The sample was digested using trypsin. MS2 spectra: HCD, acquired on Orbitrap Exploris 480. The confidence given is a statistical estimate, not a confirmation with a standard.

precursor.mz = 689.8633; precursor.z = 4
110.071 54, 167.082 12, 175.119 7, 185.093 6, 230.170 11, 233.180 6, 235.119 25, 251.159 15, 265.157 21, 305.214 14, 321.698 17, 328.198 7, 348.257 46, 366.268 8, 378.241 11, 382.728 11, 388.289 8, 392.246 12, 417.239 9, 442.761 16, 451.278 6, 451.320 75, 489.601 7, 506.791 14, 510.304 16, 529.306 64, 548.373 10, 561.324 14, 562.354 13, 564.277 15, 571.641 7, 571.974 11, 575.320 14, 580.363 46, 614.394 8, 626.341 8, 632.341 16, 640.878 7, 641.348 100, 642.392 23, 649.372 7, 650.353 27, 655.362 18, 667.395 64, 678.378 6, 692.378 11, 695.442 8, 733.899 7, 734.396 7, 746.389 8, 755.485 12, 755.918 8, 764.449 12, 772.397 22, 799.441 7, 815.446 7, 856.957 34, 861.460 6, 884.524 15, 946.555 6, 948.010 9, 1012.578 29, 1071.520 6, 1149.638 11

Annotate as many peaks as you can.
y1 +K[TMTpro]: 451.320
y2 +E: 580.363
y3 +S: 667.395
y4 +P: 764.449
y4++: 382.728
b1 +[TMTpro]-S: 392.246
b2 +H: 529.306
b2++: 265.157
b3 +I: 642.392
b3++: 321.698
b4++ +L: 378.241
b5 +E: 884.524
b5++: 442.761
b6 +Q: 1012.578
b6++: 506.791
b7 +H: 1149.638
b7++: 575.320
b9++ +PH: 692.378
b11++ +TL: 799.441
b12++ +D: 856.957
b12+++: 571.641
y2-H2O: 562.354
y5-H3PO4++: 417.239
y6-H3PO4: 946.555
b10-H2O++: 733.899
b10-NH3++: 734.396
b14-H3PO4++: 948.010
a3: 614.394
internal PS-H2O: 167.082
internal PS: 185.093
internal HP: 235.119
internal PHTLD: 564.277
Imm-H: 110.071
tag ion: 305.214
b12+++ isotope: 571.974

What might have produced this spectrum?
[TMTpro]-SHILEQHPHTLDLS[Phospho]PSEK[TMTpro]
Confidence in the match: 99%

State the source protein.
Spindlin interactor and repressor of chromatin-binding protein (SPINDOC, Q9BUA3), residues 108 to 125.

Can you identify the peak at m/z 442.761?
What appears at m/z 442.761 is b5++, namely the first 5 residues (SHILE), charge 2+.

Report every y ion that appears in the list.
y1, y2, y3 and y4.